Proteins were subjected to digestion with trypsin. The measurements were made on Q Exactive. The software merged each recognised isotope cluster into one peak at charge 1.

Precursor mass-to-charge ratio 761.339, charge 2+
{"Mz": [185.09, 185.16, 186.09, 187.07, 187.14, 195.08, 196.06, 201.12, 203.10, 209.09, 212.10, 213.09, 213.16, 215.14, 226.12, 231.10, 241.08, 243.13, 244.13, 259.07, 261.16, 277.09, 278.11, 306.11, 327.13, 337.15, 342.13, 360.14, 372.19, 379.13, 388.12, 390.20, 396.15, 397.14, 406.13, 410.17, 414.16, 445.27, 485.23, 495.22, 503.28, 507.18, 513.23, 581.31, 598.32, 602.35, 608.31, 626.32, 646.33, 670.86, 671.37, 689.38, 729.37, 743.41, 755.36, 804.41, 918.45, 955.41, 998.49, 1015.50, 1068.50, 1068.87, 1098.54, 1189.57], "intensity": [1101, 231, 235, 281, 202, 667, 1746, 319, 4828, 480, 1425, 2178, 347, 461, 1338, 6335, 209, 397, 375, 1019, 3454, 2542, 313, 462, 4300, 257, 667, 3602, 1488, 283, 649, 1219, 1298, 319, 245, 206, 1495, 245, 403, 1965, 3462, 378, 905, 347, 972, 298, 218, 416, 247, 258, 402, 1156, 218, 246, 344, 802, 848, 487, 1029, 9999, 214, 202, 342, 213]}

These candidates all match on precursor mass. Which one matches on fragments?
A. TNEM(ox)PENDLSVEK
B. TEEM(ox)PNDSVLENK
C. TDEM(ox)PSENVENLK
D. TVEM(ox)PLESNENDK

Option B: TEEM(ox)PNDSVLENK. Compare the matched b and y ions: 1 for A, 11 for B, 2 for C and 1 for D.

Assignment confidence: 99%
What each peak is: {"int. VL-CO": 185.16, "a2+": 203.10, "int. PN": 212.10, "b2-H2O+": 213.09, "int. VL": 213.16, "int. LE-CO": 215.14, "b2+": 231.10, "int. LE": 243.13, "y2-NH3+": 244.13, "int. EM(ox)-H2O": 259.07, "y2+": 261.16, "int. EM(ox)": 277.09, "int. PND": 327.13, "b3-H2O+": 342.13, "b3+": 360.14, "y3-H2O+": 372.19, "int. EEM(ox)-H2O": 388.12, "y3+": 390.20, "int. EEM(ox)": 406.13, "int. PNDS": 414.16, "y4+": 503.28, "b4+": 507.18, "int. PNDSV": 513.23, "y5+": 602.35, "int. PNDSVL": 626.32, "y6-H2O+": 671.37, "y6+": 689.38, "y7+": 804.41, "y8+": 918.45, "b9-CH4SO+": 955.41, "y9-NH3+": 998.49, "y9+": 1015.50, "y10-CH4SO+": 1098.54}